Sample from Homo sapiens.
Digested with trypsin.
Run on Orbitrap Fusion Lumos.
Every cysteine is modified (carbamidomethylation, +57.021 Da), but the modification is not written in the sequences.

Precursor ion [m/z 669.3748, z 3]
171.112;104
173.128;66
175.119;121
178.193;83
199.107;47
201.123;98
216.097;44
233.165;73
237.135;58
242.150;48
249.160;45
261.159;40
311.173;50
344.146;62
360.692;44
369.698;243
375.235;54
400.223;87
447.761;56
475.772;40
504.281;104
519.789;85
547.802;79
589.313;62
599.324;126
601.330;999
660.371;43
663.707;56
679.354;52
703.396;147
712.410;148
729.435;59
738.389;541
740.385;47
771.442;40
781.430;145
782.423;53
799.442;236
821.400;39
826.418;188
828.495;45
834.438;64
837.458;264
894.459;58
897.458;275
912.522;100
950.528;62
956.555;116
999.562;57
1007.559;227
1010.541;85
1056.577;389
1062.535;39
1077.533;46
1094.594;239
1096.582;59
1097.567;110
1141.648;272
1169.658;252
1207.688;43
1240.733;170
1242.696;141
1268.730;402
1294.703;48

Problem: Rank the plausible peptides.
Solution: {"RAGLGSGLSLSGLVHPELSR": "99%"}

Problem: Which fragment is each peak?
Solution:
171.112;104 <none>
173.128;66 <internal LS-CO>
175.119;121 <y1>
178.193;83 <none>
199.107;47 <none>
201.123;98 <internal LS>
216.097;44 <none>
233.165;73 <none>
237.135;58 <internal VH>
242.150;48 <none>
249.160;45 <none>
261.159;40 <none>
311.173;50 <none>
344.146;62 <none>
360.692;44 <y6-H2O++>
369.698;243 <y6++>
375.235;54 <y3>
400.223;87 <b9++>
447.761;56 <b10-H2O++>
475.772;40 <y8++>
504.281;104 <y4>
519.789;85 <b12-H2O++>
547.802;79 <y10++>
589.313;62 <none>
599.324;126 <b7>
601.330;999 <y5>
660.371;43 <none>
663.707;56 <prec-NH3+++>
679.354;52 <none>
703.396;147 <b15++>
712.410;148 <b8>
729.435;59 <none>
738.389;541 <y6>
740.385;47 <none>
771.442;40 <a9>
781.430;145 <b9-H2O>
782.423;53 <b9-NH3>
799.442;236 <b9>
821.400;39 <none>
826.418;188 <none>
828.495;45 <none>
834.438;64 <none>
837.458;264 <y7>
894.459;58 <none>
897.458;275 <none>
912.522;100 <b10>
950.528;62 <y8>
956.555;116 <none>
999.562;57 <b11>
1007.559;227 <y9>
1010.541;85 <none>
1056.577;389 <b12>
1062.535;39 <none>
1077.533;46 <none>
1094.594;239 <y10>
1096.582;59 <none>
1097.567;110 <none>
1141.648;272 <none>
1169.658;252 <b13>
1207.688;43 <y11>
1240.733;170 <a14>
1242.696;141 <none>
1268.730;402 <b14>
1294.703;48 <y12>
Probable co-eluting peptide: LGASLAFNNIYR/2 at m/z 669.86, with 171.11 -> b2; 242.15 -> b3; 660.37 -> b7; 679.35 -> y5; 826.42 -> y6; 897.46 -> y7; 1010.54 -> y8; 1097.57 -> y9